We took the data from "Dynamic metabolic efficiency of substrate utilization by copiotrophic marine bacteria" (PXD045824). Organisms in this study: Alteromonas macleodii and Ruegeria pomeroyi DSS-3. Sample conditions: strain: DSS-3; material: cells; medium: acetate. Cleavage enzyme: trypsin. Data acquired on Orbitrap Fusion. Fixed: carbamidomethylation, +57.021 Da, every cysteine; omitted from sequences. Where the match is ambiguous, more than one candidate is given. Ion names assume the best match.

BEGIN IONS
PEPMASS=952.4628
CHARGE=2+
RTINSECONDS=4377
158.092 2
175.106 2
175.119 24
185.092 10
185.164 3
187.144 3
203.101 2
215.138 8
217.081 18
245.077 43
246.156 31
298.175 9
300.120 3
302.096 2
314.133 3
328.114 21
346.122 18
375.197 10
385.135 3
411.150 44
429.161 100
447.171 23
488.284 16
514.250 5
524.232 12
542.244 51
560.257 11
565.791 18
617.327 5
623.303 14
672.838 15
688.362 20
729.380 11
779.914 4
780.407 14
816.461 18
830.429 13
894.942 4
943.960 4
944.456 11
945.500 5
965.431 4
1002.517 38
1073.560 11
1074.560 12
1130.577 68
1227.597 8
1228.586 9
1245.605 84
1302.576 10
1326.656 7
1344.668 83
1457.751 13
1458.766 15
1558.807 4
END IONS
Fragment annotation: 175.12 is y1; 246.16 is y2; 375.20 is y3; 488.28 is y4; 617.33 is y5; 688.36 is y6; 816.46 is y7; 945.50 is y8; 1002.52 is y9; 1073.56 is y10; 1130.58 is y11; 565.79 is y11(2+); 1245.61 is y12; 623.30 is y12(2+); 1344.67 is y13; 672.84 is y13(2+); 1457.75 is y14; 729.38 is y14(2+); 1558.81 is y15; 779.91 is y15(2+); 830.43 is y16(2+); 894.94 is y17(2+); 245.08 is b2; 346.12 is b3; 447.17 is b4; 560.26 is b5; 158.09 is y1-NH3; 1227.60 is y12-H2O; 1228.59 is y12-NH3; 1326.66 is y13-H2O; 328.11 is b3-H2O; 429.16 is b4-H2O; 542.24 is b5-H2O; 217.08 is a2; 943.96 is precursor-NH3(2+); 175.11 is int(TT-CO); 185.09 is int(TT-H2O); 187.14 is int(TI-CO); 203.10 is int(TT); 215.14 is int(TI); 1074.56 is y10 iso1; 1458.77 is y14 iso1
Peptide candidates:
1. DETTIVDGAGEKAEIEAR	99%
Modified residues: none; Chemical formula: C78H130N22O33; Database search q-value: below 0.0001; Source protein: Chaperonin GroEL (groEL, Q5LV15); Residues: 328-345; Species: Ruegeria pomeroyi; Measured neutral mass: 1902.911 Da; Order not shown by the fragments: none